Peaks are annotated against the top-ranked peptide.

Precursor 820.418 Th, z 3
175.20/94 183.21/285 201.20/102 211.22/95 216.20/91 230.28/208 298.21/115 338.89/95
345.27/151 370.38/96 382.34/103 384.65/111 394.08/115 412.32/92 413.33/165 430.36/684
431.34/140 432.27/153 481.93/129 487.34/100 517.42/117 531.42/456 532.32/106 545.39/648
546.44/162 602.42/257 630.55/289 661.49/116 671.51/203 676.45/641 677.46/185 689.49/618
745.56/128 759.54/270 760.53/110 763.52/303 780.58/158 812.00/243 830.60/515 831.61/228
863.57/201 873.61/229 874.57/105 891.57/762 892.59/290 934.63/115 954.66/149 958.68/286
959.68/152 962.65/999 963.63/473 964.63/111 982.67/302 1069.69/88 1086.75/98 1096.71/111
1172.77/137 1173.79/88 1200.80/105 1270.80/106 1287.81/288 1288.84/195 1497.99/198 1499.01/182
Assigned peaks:
- y1 +R, 175.20
- y4 +PTG, 430.36
- y5 +T, 531.42
- y7 +EV, 759.54
- y8 +A, 830.60
- y9 +Q, 958.68
- y10 +Q, 1086.75
- y11 +N, 1200.80
- y12 +S, 1287.81
- y14 +PI, 1497.99
- b1 +(tmt)-D, 345.27
- b2 +S, 432.27
- b3 +L, 545.39
- b4 +M, 676.45
- b5 +S, 763.52
- b6 +Q, 891.57
- b7 +A, 962.65
- b9 +PI, 1172.77
- y4-H2O, 412.32
- y4-NH3, 413.33
- y10-NH3, 1069.69
- b5-H2O, 745.56
- b6-H2O, 873.61
- a3, 517.42
- a6, 863.57
- a7, 934.63
- y6 or b10 2+, 630.55
- y4 13C, 431.34
- y5 13C, 532.32
- b3 13C, 546.44
- b4 13C, 677.46
- y7 13C, 760.53
- y8 13C, 831.61
- y9 13C, 959.68
- b7 13C, 963.63
- b9 13C, 1173.79
- y12 13C, 1288.84
- y14 13C, 1499.01
Plausible peptides:
* (tmt)-DSLMSQAPISNQQAEVTPTGR | 99%
Modifications: a TMT 6/10/11-plex tag on the N-terminus; Monoisotopic mass: 2458.2325 Da; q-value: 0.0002; Protein match: Myomegalin (PDE4DIP, Q5VU43); Protein positions: 688-708; Precursor neutral mass: 2458.232 Da

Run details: Sample organism: Homo sapiens. The peptides result from digestion with trypsin. Spectra were recorded on Orbitrap Fusion using HCD fragmentation. Fragment tolerance: 0.5 m/z.